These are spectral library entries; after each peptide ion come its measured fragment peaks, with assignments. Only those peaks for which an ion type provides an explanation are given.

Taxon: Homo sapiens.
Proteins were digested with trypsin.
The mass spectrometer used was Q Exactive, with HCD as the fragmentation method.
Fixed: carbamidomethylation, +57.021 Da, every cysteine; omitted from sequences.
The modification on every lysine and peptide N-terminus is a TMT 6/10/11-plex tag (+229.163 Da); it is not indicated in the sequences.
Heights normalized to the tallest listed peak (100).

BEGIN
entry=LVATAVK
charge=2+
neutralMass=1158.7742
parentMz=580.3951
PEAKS
230.170/100 (cleaved tag)
315.259/21 (a1)
343.254/41 (b1)
376.276/44 (y1)
414.327/4 (a2)
442.322/20 (b2)
475.344/12 (y2)
513.360/15 (b3)
546.381/12 (y3)
614.408/11 (b4)
647.429/14 (y4)
685.443/14 (b5)
718.466/21 (y5)
784.516/9 (b6)
817.542/15 (y6)
END
Confidence: 0.99

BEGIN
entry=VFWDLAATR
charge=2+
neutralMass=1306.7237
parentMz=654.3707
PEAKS
120.081/36 (imm. F)
158.093/11 (y1-NH3)
159.092/7 (imm. W)
175.119/35 (y1)
230.170/100 (cleaved tag)
259.140/9 (y2-NH3)
301.244/26 (a1)
329.239/33 (b1)
449.183/15 (FWD internal)
476.308/13 (b2)
531.326/57 (y5)
777.414/48 (b4)
832.435/7 (y7)
890.501/11 (b5)
961.540/11 (b6)
979.503/26 (y8)
END
Confidence: 0.99

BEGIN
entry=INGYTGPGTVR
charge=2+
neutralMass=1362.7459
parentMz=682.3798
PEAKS
158.092/8 (y1-NH3)
175.119/31 (y1)
230.170/100 (cleaved tag)
315.260/15 (a1)
343.254/15 (b1)
457.297/8 (b2)
514.318/10 (b3)
586.330/6 (y6)
649.385/7 (a4)
673.371/7 (p-H2O^2+)
673.866/10 (p-NH3^2+)
677.382/10 (b4)
778.428/9 (b5)
835.450/19 (b6)
907.461/9 (y9)
989.525/6 (b8)
1021.505/25 (y10)
1090.566/8 (b9)
END
Confidence: 0.99